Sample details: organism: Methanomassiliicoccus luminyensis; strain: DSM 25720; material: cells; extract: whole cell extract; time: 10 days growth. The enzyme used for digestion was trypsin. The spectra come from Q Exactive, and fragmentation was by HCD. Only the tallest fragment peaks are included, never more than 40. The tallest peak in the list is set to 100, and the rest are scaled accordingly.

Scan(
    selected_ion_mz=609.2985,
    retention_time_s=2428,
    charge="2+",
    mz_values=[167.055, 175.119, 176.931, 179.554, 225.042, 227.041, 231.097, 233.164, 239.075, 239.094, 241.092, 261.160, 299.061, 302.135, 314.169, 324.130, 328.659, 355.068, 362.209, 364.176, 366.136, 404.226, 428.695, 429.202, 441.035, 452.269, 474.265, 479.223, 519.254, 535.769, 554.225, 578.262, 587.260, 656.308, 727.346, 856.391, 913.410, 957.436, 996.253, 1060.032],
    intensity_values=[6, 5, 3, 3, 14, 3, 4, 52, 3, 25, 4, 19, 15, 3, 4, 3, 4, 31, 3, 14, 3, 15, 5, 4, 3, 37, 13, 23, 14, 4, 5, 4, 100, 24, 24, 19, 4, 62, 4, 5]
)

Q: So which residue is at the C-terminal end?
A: R (arginine).

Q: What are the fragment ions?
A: y1 at 175.12, y3 at 404.23, y4 at 519.25, y5 at 656.31, y5^2 at 328.66, y6 at 727.35, y6^2 at 364.18, y7 at 856.39, y7^2 at 428.70, y8 at 957.44, y8^2 at 479.22, y9^2 at 535.77, b2 at 261.16, b3 at 362.21, a2 at 233.16, TE internal at 231.10, TEA internal at 302.14, AHD internal at 324.13

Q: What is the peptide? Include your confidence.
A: FITEAHDQTR 0.99

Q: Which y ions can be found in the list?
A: y1, y3, y4, y5, y6, y7, y8 and y9.

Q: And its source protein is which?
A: Isoleucine--tRNA ligase (ileS, R9T7E6, Methanomassiliicoccus intestinalis), residues 555 to 564 (other genes whose proteins hold it: 1).